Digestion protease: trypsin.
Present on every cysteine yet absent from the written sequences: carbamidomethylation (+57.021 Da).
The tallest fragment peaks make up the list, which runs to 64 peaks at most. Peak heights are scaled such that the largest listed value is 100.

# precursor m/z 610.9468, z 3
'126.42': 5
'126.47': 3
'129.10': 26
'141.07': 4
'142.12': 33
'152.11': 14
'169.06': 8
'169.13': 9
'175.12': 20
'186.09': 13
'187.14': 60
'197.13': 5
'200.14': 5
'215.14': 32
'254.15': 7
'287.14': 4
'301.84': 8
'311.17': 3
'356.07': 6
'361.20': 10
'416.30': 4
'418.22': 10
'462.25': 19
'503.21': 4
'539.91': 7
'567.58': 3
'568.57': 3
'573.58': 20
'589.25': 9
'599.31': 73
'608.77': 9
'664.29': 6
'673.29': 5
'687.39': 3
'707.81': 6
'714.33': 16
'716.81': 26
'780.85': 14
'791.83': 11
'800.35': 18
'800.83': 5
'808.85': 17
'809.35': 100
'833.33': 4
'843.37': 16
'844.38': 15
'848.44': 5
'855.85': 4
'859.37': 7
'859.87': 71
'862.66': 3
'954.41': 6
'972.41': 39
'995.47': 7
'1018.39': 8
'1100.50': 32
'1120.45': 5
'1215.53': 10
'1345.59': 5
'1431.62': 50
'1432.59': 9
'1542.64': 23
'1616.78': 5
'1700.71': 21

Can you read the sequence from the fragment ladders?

The precursor, m/z 610.9468 with charge state 3+, has neutral mass 1829.819 Da.

y series, C-terminal end first, starting from the mass of water plus a proton (19.018):
y1 175.12: +156.10 = R
y2 361.20: +186.08 = W
y3 462.25: +101.05 = T
y4 599.31: +137.06 = H
y5 714.33: +115.02 = D
y6 843.37: +129.04 = E
y7 972.41: +129.04 = E
y8 1100.50: +128.09 = K
y9 1215.53: +115.03 = D
y11 1431.62: +216.09 = possibly D + T, or E + S (order not shown)
Subtract the last y ion from the whole peptide (MH+): 399.21 = an unresolved gap

These singly charged ions give only part of the sequence: {399.21}{216.09}DKEEDHTWR.

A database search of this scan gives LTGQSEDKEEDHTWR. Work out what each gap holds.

LTGQ weighs 399.212, for the gap of 399.21.
SE weighs 216.075, for the gap of 216.09.
Total: 1829.818 Da calculated, 1829.819 Da from the precursor.

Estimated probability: 99%
Labelled peaks: 599.31 y4, 187.14 a2, 1431.62 y11, 972.41 y7, 1100.50 y8, 215.14 b2, 1542.64 y12-NH3, 1700.71 y14-NH3, 175.12 y1, 462.25 y3, 800.35 y13-NH3^2, 808.85 y13^2, 843.37 y6, 714.33 y5, 186.09 internal GQ, 361.20 y2, 1215.53 y9, 254.15 b3-H2O, 859.37 y14^2, 707.81 y11-NH3^2, 664.29 y10-NH3^2, 954.41 y7-H2O, 197.13 b2-H2O, 287.14 internal TGQ